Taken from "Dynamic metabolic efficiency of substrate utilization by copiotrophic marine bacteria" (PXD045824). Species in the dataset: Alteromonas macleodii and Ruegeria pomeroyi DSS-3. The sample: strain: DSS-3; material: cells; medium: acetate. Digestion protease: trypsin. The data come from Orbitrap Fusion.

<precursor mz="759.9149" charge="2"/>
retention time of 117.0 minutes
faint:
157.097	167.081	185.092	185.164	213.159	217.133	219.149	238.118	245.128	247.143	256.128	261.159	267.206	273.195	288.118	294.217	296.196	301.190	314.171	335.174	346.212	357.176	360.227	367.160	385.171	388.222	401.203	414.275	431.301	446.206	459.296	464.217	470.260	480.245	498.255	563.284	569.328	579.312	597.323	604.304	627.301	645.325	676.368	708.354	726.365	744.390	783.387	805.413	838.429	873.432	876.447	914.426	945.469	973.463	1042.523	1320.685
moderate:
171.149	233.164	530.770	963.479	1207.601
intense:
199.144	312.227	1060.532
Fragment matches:
335.174: y3
464.217: y4
563.284: y5
676.368: y6
805.413: y7
876.447: y8
963.479: y9
1060.532: y10
530.770: y10 2+
1207.601: y11
604.304: y11 2+
1320.685: y12
199.144: b2
312.227: b3
459.296: b4
446.206: y4-H2O
945.469: y9-H2O
1042.523: y10-H2O
294.217: b3-H2O
171.149: a2
431.301: a4
157.097: PS-CO internal
167.081: PS-H2O internal
185.092: PS internal
185.164: VL-CO internal
213.159: VL internal
217.133: FP-CO internal
233.164: LF-CO internal
238.118: PSA-H2O internal
245.128: FP internal
256.128: PSA internal
261.159: LF internal
288.118: SAE internal
314.171: AEL internal
360.227: VLF internal
385.171: PSAE internal
401.203: SAEL internal
498.255: PSAEL internal
597.323: PSAELV internal
Proposed peptides:
1. VVLFPSAELVEGMK 99%
Modified residues: none | Mass error: -0.7 ppm | Backbone bonds with an ion: 10 of 13 | Protein match: Efflux transporter, RND family, MFP subunit (SPO1497, Q5LTB7) | Residues: 396-409 | Taxon: Ruegeria pomeroyi | Residues whose order the peaks leave open: G12-K14